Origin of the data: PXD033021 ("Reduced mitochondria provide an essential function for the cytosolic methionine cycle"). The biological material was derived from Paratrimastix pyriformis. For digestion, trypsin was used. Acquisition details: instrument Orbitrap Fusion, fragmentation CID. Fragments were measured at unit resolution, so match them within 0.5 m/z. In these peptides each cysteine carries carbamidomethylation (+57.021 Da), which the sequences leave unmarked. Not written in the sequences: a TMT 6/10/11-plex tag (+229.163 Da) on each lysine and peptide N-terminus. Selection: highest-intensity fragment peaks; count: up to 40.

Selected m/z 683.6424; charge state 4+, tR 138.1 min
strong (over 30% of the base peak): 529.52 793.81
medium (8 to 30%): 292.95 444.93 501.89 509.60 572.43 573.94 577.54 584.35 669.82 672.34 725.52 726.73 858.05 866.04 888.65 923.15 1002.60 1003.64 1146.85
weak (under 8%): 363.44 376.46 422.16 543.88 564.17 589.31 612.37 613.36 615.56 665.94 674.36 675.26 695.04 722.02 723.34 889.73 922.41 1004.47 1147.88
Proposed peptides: {"VLVALYEEPEKPANALDFVR": "90%"}
Molecular formula: C121[13C]8H205N27[15N]2O35; Intensity explained: 68%; Protein match: c-Myc-binding protein (PAPYR_10314, A0ABQ8U8V4); Position in protein: 377-396; Neutral mass: 2730.540 Da; Residues whose order the peaks leave open: V1-A4, P9-K11, P12-R20
Peaks accounted for:
1002.60,y(9)
501.89,y(9)^2+
793.81,y(12)^2+ +PEK
529.52,y(12)^3+
858.05,y(13)^2+ +E
572.43,y(13)^3+
922.41,y(14)^2+ +E
615.56,y(14)^3+
669.82,y(15)^3+ +Y
612.37,b(4)
725.52,b(5) +L
888.65,b(6) +Y
509.60,b(7)^2+ +E
1146.85,b(8) +E
573.94,b(8)^2+
613.36,b(4) isotope
889.73,b(6) isotope
1003.64,y(9) isotope
1147.88,b(8) isotope